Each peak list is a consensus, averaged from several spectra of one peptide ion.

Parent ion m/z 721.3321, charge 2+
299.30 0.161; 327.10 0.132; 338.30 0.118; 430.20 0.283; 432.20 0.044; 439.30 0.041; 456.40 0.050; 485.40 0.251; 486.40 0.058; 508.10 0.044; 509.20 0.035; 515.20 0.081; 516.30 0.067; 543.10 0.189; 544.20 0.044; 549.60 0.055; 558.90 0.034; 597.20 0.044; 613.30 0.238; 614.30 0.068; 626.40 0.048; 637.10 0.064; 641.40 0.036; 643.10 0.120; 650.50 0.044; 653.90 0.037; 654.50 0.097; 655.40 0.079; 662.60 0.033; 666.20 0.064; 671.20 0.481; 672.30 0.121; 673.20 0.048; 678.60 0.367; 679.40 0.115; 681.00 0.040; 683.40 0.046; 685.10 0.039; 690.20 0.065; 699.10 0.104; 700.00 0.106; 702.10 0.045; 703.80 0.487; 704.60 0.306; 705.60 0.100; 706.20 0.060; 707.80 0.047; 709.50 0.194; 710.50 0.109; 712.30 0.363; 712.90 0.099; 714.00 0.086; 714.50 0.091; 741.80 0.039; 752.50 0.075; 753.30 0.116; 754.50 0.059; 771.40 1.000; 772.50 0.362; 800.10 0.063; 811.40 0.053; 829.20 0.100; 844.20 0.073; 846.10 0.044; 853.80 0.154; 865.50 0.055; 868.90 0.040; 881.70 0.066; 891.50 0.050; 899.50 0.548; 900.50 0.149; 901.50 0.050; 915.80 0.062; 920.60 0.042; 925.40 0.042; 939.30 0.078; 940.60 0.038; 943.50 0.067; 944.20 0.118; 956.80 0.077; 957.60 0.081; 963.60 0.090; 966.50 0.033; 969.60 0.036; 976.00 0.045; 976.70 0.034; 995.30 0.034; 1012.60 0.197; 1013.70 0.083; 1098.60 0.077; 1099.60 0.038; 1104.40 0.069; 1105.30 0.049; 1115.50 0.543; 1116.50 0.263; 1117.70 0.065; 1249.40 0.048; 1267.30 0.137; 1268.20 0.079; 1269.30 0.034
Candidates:
* YYCLQGTQFYR, probability 0.99
Chemical formula: C67H92N16O18S
Bond coverage: 8 of 10
Peak annotations: 299.30 [a2]; 327.10 [b2]; 338.30 [y2]; 430.20 [b3]; 485.40 [y3]; 486.40 [y3 isotope]; 515.20 [a4]; 543.10 [b4]; 544.20 [b4 isotope]; 613.30 [y4]; 614.30 [y4 isotope]; 671.20 [b5]; 672.30 [b5 isotope]; 712.30 [prec-H2O++]; 714.50 [y5]; 753.30 [y6-H2O]; 771.40 [y6]; 772.50 [y6 isotope]; 811.40 [b7-H2O]; 829.20 [b7]; 899.50 [y7]; 900.50 [y7 isotope]; 957.60 [b8]; 1012.60 [y8]; 1013.70 [y8 isotope]; 1098.60 [y9-NH3]; 1099.60 [y9-NH3 isotope]; 1104.40 [b9]; 1105.30 [b9 isotope]; 1115.50 [y9]; 1116.50 [y9 isotope]

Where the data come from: Taxonomy: Gallus gallus. Fragmentation mode: CID. Fragment tolerance: 0.5 m/z.